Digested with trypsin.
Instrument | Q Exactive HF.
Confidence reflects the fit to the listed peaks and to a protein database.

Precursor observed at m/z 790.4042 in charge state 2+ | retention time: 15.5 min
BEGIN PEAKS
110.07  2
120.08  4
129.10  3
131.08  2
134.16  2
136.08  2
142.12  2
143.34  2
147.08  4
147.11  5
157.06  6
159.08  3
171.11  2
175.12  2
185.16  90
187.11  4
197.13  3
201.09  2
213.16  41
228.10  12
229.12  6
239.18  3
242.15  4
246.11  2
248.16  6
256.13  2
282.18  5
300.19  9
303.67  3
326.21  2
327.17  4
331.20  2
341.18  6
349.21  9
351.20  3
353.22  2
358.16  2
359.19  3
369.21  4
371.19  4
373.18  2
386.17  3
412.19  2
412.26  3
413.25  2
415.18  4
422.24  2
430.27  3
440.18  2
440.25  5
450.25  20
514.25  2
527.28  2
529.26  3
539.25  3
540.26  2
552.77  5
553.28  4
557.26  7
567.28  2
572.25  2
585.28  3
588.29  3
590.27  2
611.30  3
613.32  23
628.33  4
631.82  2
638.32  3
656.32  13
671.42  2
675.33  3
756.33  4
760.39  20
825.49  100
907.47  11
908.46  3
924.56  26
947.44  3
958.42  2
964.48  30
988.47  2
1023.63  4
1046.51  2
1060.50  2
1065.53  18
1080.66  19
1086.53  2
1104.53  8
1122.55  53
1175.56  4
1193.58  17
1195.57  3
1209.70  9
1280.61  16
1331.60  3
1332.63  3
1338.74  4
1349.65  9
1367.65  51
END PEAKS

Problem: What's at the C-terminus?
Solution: It is lysine (K).

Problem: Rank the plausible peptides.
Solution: LVSSAGTGFFYTTTK, 0.99

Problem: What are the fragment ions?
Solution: 120.08 [immonium F], 129.10 [y1-H2O], 131.08 [int SA-CO], 136.08 [immonium Y], 147.11 [y1], 159.08 [int SA], 185.16 [a2], 187.11 [int VS], 213.16 [b2], 228.10 [int SSA-H2O], 246.11 [int SSA], 248.16 [y2], 282.18 [b3-H2O], 300.19 [b3], 331.20 [y3-H2O], 349.21 [y3], 369.21 [b4-H2O], 412.19 [int FYT], 440.25 [b5-H2O], 450.25 [y4], 552.77 [y10-H2O(2+)], 588.29 [y11-H2O(2+)], 613.32 [y5], 675.33 [y13-H2O(2+)], 760.39 [y6], 947.44 [y8-NH3], 964.48 [y8], 1065.53 [y9], 1104.53 [y10-H2O], 1122.55 [y10], 1175.56 [y11-H2O], 1193.58 [y11], 1280.61 [y12], 1349.65 [y13-H2O], 1367.65 [y13]

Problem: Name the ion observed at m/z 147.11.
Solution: The ion observed at m/z 147.11 is y1. It represents the last residue (K), charge 1+.

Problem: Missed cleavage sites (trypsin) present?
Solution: None present.

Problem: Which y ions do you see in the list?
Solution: y1, y2, y3, y4, y5, y6, y8, y9, y10, y11, y12 and y13.

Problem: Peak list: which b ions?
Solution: b2 and b3.